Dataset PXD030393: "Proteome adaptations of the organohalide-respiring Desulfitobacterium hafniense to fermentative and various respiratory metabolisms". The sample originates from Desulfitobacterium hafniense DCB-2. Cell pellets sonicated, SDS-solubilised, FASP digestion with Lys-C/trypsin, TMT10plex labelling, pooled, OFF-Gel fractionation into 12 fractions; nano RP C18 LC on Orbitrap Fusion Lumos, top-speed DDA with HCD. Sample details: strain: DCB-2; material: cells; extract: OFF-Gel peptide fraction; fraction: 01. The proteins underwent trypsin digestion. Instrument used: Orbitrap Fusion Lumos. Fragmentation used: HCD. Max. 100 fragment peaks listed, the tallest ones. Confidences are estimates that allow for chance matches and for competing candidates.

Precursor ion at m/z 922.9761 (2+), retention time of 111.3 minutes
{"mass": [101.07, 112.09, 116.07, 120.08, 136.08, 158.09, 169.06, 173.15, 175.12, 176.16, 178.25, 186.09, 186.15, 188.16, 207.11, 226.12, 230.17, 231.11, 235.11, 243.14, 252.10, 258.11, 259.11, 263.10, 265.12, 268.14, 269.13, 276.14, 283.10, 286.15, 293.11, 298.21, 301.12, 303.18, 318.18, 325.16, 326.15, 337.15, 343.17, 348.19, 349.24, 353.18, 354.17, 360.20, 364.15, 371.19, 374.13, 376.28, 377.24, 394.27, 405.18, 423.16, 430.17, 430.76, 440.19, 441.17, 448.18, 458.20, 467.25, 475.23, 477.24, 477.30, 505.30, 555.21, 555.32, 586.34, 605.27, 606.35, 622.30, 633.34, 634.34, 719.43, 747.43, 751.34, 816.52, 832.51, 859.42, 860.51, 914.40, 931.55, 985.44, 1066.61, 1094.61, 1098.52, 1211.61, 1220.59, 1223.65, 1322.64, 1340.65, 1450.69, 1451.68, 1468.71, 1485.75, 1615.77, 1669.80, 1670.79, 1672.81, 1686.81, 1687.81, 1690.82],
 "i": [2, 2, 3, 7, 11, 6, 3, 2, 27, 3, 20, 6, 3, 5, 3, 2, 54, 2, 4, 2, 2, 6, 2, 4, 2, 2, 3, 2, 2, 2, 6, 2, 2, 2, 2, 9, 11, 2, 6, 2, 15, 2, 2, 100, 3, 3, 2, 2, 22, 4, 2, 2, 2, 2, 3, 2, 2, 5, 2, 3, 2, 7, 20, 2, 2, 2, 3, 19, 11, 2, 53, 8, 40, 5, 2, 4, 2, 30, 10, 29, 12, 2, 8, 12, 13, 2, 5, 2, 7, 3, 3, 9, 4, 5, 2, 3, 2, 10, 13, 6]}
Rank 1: [TMT6plex]-FQEILAYEFDGQR (prob. 0.99)
Theoretical neutral mass: 1843.9308 Da
Mass error: +3.7 ppm
Cleavages seen: 12 of 12
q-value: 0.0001
Taxon: Desulfitobacterium hafniense
Residues the ladder does not order: none
Matched peaks: [(101.07, "Q immonium"), (112.09, "R-17 immonium"), (120.08, "F immonium"), (136.08, "Y immonium"), (158.09, "y1-17"), (175.12, "y1"), (186.09, "internal GQ"), (207.11, "internal AY-28"), (230.17, "tag ion"), (235.11, "internal AY"), (243.14, "internal EI"), (258.11, "internal QE"), (263.10, "internal FD"), (265.12, "internal YE-28"), (286.15, "y2-17"), (293.11, "internal YE"), (298.21, "internal ILA"), (301.12, "internal DGQ"), (303.18, "y2"), (343.17, "y3-17"), (348.19, "internal LAY"), (349.24, "a1"), (353.18, "internal QEI-18"), (360.20, "y3"), (364.15, "internal AYE"), (371.19, "internal QEI"), (377.24, "b1"), (448.18, "internal FDGQ"), (458.20, "y4-17"), (475.23, "y4"), (477.24, "internal LAYE"), (477.30, "a2"), (505.30, "b2"), (555.21, "internal YEFD"), (605.27, "y5-17"), (606.35, "a3"), (622.30, "y5"), (634.34, "b3"), (719.43, "a4"), (747.43, "b4"), (751.34, "y6"), (832.51, "a5"), (860.51, "b5"), (914.40, "y7"), (931.55, "b6"), (985.44, "y8"), (1066.61, "a7"), (1094.61, "b7"), (1098.52, "y9"), (1211.61, "y10"), (1223.65, "b8"), (1322.64, "y11-18"), (1340.65, "y11"), (1450.69, "y12-18"), (1451.68, "y12-17"), (1468.71, "y12"), (1485.75, "b10")]